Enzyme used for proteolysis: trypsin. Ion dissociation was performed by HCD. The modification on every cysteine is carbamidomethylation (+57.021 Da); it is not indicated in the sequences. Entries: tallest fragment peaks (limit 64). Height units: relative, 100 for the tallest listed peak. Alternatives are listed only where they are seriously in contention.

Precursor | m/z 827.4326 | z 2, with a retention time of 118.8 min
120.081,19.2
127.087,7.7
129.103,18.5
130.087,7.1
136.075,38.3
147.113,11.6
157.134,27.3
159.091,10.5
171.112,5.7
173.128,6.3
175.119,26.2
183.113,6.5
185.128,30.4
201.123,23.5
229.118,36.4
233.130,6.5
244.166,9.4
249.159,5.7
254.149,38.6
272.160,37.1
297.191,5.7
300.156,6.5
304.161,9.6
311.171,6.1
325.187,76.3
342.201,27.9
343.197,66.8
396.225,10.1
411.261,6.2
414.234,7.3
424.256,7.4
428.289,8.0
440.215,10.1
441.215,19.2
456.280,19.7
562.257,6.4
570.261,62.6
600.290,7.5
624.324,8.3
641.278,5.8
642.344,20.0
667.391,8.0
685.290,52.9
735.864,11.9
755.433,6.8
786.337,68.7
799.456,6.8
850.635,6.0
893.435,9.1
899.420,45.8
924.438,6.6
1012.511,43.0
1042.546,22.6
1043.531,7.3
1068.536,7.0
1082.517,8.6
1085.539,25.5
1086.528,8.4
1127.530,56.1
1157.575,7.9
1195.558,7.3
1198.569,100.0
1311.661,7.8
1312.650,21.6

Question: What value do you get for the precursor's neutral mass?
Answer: First m/z − 1.00728, then × 2: 1652.851 Da.

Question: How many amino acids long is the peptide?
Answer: The peptide is 15 residues long.

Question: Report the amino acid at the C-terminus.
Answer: Arginine (R)

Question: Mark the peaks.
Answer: 157.134 -> a2, 173.128 -> internal LS-28, 175.119 -> y1, 183.113 -> internal LS-18, 185.128 -> b2, 201.123 -> internal LS, 229.118 -> internal DL, 244.166 -> a3, 254.149 -> b3-18, 272.160 -> b3, 300.156 -> internal IAD, 304.161 -> y2, 325.187 -> b4-18, 342.201 -> internal DLL, 343.197 -> b4, 428.289 -> a5, 456.280 -> b5, 570.261 -> y4, 642.344 -> b7, 685.290 -> y5, 755.433 -> b8, 786.337 -> y6, 899.420 -> y7, 1012.511 -> y8, 1127.530 -> y9, 1198.569 -> y10, 1311.661 -> y11

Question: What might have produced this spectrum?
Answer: ALSAIADLLTN(deam)EHER
Assignment confidence: 0.90

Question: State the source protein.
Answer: Catenin delta-1 (CTNND1, O60716), residues 711 to 725.